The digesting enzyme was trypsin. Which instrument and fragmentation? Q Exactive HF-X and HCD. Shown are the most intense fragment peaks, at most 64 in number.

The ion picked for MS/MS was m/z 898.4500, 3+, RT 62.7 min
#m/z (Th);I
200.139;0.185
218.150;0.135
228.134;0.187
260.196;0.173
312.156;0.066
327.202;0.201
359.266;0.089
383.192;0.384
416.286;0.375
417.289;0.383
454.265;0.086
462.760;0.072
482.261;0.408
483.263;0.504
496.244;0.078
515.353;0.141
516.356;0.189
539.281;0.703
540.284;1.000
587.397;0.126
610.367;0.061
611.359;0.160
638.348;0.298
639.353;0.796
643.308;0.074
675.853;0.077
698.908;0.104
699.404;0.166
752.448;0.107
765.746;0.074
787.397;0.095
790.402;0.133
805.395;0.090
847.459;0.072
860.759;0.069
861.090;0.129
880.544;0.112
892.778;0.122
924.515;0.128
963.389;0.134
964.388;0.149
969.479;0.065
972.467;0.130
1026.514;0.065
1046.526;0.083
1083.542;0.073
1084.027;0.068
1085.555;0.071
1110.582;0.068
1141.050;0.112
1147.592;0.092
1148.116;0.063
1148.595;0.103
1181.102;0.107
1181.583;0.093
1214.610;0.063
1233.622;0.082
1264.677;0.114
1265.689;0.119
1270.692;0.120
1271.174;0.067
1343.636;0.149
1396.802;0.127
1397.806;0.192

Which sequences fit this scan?
1. INGKDSIEKEHVEEISELFYDAK	99%

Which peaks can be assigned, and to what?
| m/z | ion |
|---|---|
| 200.139 | a2 |
| 218.150 | y2 |
| 228.134 | b2 |
| 496.244 | y4 |
| 643.308 | y5 |
| 675.853 | b12^2 |
| 860.759 | y22^3 |
| 861.090 | y22^3 13C |
| 892.778 | parent-NH3^3 |
| 969.479 | b17^2 |
| 972.467 | y8 |
| 1083.542 | y18^2 |
| 1085.555 | y9 |
| 1141.050 | y19^2 |
| 1181.102 | b20^2 |
| 1214.610 | y10 |
| 1233.622 | y21^2 |
| 1343.636 | y11 |